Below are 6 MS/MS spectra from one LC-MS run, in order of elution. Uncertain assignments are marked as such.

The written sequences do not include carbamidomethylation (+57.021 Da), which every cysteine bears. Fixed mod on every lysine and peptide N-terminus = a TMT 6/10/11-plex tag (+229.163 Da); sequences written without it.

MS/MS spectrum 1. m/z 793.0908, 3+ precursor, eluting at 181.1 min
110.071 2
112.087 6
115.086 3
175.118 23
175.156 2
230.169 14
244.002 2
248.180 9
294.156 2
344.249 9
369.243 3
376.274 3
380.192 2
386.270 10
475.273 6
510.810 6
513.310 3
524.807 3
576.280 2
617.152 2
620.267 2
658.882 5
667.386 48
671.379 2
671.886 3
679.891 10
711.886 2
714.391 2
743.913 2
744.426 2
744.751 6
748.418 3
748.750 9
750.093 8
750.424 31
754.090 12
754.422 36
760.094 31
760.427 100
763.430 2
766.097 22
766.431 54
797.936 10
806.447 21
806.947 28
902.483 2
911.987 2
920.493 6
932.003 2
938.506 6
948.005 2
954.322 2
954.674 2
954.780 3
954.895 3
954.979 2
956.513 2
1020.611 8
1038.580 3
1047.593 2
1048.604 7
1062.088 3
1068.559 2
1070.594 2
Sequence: RAPSPGPGVPGRPSS(ph)PGPGAIR as its M+1 isotope
Match confidence: medium, 80%
Alternatives: RAPSPGPGVPGRPS(ph)SPGPGAIR as its M+1 isotope (very low, 10%)
Fragment ions (best match):
immonium R-17	112.087
y1	175.118
cleaved tag	230.169
int(PGPGA)	380.192
b1	386.270
b8^2	475.273
y5	513.310
b9^2	524.807
y7	667.386
b12-17^2	671.379
b12-17^2+i	671.886
b12^2	679.891
parent-98^3	760.094
parent-98^3+i	760.427
b15-98^2	806.447
b15-98^2+i	806.947
y10-98	920.493
b18-98^2	932.003
a9	1020.611
b9	1048.604

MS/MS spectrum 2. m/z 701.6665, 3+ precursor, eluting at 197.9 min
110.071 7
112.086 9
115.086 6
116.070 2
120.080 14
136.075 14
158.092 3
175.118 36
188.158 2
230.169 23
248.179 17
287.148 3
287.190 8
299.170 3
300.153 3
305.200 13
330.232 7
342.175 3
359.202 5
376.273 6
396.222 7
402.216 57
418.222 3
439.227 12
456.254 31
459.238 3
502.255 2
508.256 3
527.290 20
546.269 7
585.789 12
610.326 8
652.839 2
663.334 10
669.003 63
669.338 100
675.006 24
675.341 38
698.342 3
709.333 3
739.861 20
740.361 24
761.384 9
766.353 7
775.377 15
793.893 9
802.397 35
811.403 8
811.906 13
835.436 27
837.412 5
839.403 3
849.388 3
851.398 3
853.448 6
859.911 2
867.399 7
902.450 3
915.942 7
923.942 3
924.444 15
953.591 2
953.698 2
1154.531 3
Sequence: GN(deam)GS(ph)YGTFRPQTAPPSR
Match confidence: medium, 80%
Fragment ions:
immonium R-17	112.086
immonium F	120.080
immonium Y	136.075
y1-17	158.092
y1	175.118
cleaved tag	230.169
b1	287.190
y3-17	342.175
y3	359.202
b2	402.216
y8-18^2	418.222
y4-17	439.227
y4	456.254
b3	459.238
y5	527.290
y6-18	610.326
parent-98^3	669.003
parent-98^3+i	669.338
b12-98^2	739.861
b12-98^2+i	740.361
b13-98^2	775.377
y15-98^2	802.397
y8-18	835.436
b7-98	849.388
y8	853.448
y16-98^2	859.911
b16-98^2	915.942

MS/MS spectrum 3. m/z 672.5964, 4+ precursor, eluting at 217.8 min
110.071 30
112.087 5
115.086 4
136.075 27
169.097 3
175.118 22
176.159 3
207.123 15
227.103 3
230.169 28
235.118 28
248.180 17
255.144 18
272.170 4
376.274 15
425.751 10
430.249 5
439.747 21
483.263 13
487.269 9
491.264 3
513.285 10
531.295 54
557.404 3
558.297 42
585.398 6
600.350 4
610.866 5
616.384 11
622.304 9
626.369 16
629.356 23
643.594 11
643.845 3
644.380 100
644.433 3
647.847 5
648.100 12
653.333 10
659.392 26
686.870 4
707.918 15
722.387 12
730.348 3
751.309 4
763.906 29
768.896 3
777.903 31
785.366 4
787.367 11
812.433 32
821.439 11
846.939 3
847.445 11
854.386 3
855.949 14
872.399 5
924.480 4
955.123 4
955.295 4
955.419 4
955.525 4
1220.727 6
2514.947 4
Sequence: EATLPHSPT(ph)ADKLGGDGGTAPR as its M+1 isotope
Match confidence: medium, 65%
Alternatives: EATLPHS(ph)PTADKLGGDGGTAPR as its M+1 isotope (very low, 35%)
Fragment ions (best match):
immonium H	110.071
immonium R-17	112.087
int(AP)	169.097
y1	175.118
int(PH-28)	207.123
cleaved tag	230.169
int(PH)	235.118
y2-17	255.144
y2	272.170
b2	430.249
b6^2	439.747
b7^2	483.263
b3-18	513.285
b3	531.295
y6	558.297
a4	616.384
b4-18	626.369
y11^2	629.356
b4	644.380
parent-98^4	647.847
parent-98^4+i	648.100
y12^2	686.870
y13^2	722.387
y8	730.348
y14-98^2	763.906
y9	787.367
y15-98^2	812.433
y16-98^2	855.949
y17-98^2	924.480

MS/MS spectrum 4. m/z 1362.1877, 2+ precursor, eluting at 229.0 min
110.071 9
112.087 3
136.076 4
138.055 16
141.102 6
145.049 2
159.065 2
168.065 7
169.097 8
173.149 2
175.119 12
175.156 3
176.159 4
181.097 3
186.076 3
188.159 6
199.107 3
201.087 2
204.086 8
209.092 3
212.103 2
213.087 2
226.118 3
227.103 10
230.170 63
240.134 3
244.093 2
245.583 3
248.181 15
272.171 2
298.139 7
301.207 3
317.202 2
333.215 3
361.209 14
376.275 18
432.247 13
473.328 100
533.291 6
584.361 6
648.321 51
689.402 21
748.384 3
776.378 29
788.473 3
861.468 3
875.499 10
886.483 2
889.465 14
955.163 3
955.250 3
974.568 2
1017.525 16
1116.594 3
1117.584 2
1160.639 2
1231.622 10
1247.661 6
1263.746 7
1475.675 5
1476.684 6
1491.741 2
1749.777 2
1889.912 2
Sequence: MATDQLQVDEDSGEVSVSEPK as its M+1 isotope
Match confidence: high, 99%
Fragment ions:
int(EP-28)	199.107
int(EP-18)	209.092
int(EP)	227.103
cleaved tag	230.170
int(DQ)	244.093
a1	333.215
b1	361.209
y1	376.275
b2	432.247
y2	473.328
b3	533.291
y3-18	584.361
b4	648.321
y4	689.402
a5	748.384
b5	776.378
y5	788.473
a6	861.468
y6	875.499
b6	889.465
y7	974.568
b7	1017.525
b8	1116.594
y9	1160.639
b9	1231.622
y10	1247.661
b11	1475.675
b11+i	1476.684
y12	1491.741

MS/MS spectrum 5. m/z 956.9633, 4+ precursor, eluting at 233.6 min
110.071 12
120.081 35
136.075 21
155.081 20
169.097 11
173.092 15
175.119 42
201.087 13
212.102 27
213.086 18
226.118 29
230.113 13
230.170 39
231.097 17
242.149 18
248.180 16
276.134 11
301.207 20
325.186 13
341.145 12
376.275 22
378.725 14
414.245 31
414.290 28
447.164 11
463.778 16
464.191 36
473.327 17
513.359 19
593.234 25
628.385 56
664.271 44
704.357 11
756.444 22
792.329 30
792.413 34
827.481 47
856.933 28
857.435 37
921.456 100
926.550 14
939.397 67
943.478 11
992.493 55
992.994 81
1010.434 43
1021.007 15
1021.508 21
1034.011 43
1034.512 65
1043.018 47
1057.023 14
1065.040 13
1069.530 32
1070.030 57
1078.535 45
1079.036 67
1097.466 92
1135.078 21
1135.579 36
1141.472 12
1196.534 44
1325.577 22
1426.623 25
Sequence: AIVDQAVEAGREDEEAATALQTEVSAFQAECER as its M+2 isotope
Match confidence: fairly high, 95%
Fragment ions:
immonium F	120.081
int(AT-18)	155.081
int(AT)	173.092
y1	175.119
int(EA)	201.087
int(QT-18)	212.102
int(TE-18)	213.086
int(QT)	230.113
cleaved tag	230.170
int(TE)	231.097
int(LQ)	242.149
int(FQ)	276.134
b1	301.207
b2	414.290
y3-17	447.164
y3	464.191
b3	513.359
y4	593.234
b4	628.385
y5	664.271
b5	756.444
y6	792.329
b13^2	792.413
b6	827.481
b14^2	856.933
b14^2+i	857.435
b15^2	921.456
b7	926.550
y7	939.397
b17^2	992.493
b17^2+i	992.994
y8	1010.434
b18-18^2	1034.011
b18-17^2	1034.512
b18^2	1043.018
b19-18^2	1069.530
b19-17^2	1070.030
b19^2	1078.535
b19^2+i	1079.036
y9	1097.466
b20^2	1135.078
b20^2+i	1135.579
y10	1196.534
y11	1325.577
y12	1426.623

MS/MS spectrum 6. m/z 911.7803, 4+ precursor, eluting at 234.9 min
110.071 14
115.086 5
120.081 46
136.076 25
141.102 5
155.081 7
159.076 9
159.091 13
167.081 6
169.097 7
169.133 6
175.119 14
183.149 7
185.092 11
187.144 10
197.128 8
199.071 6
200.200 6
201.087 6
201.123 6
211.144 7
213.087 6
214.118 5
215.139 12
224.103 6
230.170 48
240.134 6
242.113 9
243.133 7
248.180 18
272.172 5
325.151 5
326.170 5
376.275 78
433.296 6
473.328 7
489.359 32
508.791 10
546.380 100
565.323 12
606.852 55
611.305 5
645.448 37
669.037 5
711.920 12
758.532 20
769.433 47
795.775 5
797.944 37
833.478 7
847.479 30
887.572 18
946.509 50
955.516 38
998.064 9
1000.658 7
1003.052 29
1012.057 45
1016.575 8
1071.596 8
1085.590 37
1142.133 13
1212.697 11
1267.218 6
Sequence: NEEGKPVPLDGVESLFLTGTTIELVGLK as its M+1 isotope
Match confidence: high, 99%
Fragment ions:
immonium F	120.081
int(TG)	159.076
int(PV-28)	169.133
int(PL-28)	183.149
int(LT-28)	187.144
int(PV)	197.128
int(SL)	201.123
int(PL)	211.144
int(LT)	215.139
cleaved tag	230.170
int(IE)	243.133
int(PLD)	326.170
y1	376.275
y2	489.359
b5^2	508.791
y3	546.380
b7^2	606.852
int(PLDGVE)	611.305
y4	645.448
b9^2	711.920
y5	758.532
b10^2	769.433
b11^2	797.944
b12^2	847.479
y6	887.572
b14-18^2	946.509
b14^2	955.516
y7	1000.658
b15-18^2	1003.052
b15^2	1012.057
b5	1016.575
b16^2	1085.590
b17^2	1142.133
b7	1212.697

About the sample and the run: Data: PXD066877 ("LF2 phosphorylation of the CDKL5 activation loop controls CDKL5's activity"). The sample originates from Chlamydomonas reinhardtii. Sample conditions: method: TMT 6-plex, Q Exactive Plus. Digestion enzyme: trypsin. The method of fragmentation was HCD.